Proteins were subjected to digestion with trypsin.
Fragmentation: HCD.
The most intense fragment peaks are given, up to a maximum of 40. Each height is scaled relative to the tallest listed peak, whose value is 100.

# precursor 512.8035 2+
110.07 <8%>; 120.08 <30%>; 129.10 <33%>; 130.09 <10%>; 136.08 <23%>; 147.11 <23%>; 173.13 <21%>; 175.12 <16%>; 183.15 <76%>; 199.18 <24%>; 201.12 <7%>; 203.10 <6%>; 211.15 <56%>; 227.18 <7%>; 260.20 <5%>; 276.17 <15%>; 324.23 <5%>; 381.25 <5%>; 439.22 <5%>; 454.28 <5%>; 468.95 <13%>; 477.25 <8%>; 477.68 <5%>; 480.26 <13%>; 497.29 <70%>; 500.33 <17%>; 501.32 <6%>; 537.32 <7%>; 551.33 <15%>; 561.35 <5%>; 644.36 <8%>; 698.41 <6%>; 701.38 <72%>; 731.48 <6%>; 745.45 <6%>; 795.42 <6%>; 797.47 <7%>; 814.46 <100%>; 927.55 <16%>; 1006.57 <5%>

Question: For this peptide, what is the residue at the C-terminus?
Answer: The residue is arginine (R).

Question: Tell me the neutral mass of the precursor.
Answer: Multiplying (m/z − 1.00728) by 2 gives a neutral mass of 1023.592 Da.

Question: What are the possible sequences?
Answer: PLLGFPPQR
Confidence: almost certain, 99%

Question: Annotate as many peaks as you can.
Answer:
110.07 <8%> ?; 120.08 <30%> imm. F; 129.10 <33%> ?; 130.09 <10%> ?; 136.08 <23%> ?; 147.11 <23%> ?; 173.13 <21%> ?; 175.12 <16%> y1; 183.15 <76%> a2; 199.18 <24%> LL-CO internal; 201.12 <7%> ?; 203.10 <6%> ?; 211.15 <56%> b2; 227.18 <7%> LL internal; 260.20 <5%> ?; 276.17 <15%> ?; 324.23 <5%> b3; 381.25 <5%> b4; 439.22 <5%> ?; 454.28 <5%> ?; 468.95 <13%> ?; 477.25 <8%> ?; 477.68 <5%> ?; 480.26 <13%> y4-NH3; 497.29 <70%> y4; 500.33 <17%> ?; 501.32 <6%> ?; 537.32 <7%> ?; 551.33 <15%> ?; 561.35 <5%> ?; 644.36 <8%> y5; 698.41 <6%> ?; 701.38 <72%> y6; 731.48 <6%> ?; 745.45 <6%> ?; 795.42 <6%> ?; 797.47 <7%> ?; 814.46 <100%> y7; 927.55 <16%> y8; 1006.57 <5%> ?

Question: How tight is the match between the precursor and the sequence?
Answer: The calculated m/z is 512.8006, so the error is +5.7 ppm.

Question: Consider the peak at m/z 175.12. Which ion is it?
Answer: m/z: 175.12 | Ion: y1 | Description: the last residue (R), charge 1+

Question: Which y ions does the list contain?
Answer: y1, y4, y5, y6, y7 and y8.

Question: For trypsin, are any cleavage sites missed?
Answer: None.